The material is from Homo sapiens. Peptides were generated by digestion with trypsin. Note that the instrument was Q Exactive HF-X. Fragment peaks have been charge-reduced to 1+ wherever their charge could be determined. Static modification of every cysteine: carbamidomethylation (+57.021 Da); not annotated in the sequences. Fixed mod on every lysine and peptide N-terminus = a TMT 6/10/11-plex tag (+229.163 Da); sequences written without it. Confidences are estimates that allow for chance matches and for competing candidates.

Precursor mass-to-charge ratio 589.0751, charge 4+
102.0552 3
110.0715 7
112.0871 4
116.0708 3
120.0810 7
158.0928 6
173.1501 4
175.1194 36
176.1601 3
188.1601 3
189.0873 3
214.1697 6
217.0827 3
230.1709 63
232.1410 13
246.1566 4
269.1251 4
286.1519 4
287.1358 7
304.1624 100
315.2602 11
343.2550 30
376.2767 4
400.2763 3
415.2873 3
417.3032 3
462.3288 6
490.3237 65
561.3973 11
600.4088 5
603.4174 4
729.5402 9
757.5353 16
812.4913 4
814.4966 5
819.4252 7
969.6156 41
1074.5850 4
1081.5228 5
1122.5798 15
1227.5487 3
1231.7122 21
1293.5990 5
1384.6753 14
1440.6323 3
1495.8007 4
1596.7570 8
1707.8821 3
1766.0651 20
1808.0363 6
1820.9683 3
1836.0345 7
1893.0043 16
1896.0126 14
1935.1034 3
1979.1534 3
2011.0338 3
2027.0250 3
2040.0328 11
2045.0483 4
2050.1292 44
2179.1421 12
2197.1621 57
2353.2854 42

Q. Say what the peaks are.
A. 304.1624 = y2, 230.1709 = whole tag, 2050.1292 = b12, 2353.2854 = p, 969.6156 = b5, 175.1194 = y1, 343.2550 = b1, 1231.7122 = b7, 757.5353 = b3, 1122.5798 = y7, 1384.6753 = y9, 315.2602 = a1, 729.5402 = a3, 1596.7570 = y11, 1836.0345 = b10, 120.0810 = immonium F, 287.1358 = y2-NH3, 1808.0363 = a10, 158.0928 = y1-NH3, 112.0871 = immonium R-NH3, 286.1519 = y2-H2O, 2011.0338 = y13, 102.0552 = immonium E, 1935.1034 = b11, 415.2873 = int GK, 400.2763 = b2

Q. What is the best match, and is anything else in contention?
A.
1. LGKPDFDCSKVDER - 99%

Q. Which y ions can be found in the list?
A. y1, y2, y7, y9, y11 and y13.

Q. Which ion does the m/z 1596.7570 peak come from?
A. m/z 1596.7570 = y11; the last 11 residues (PDFDCSKVDER), charge 1+.

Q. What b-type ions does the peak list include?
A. b1, b2, b3, b5, b7, b10, b11 and b12.

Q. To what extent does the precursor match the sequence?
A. The calculated m/z is 589.0752, so the error is -0.1 ppm.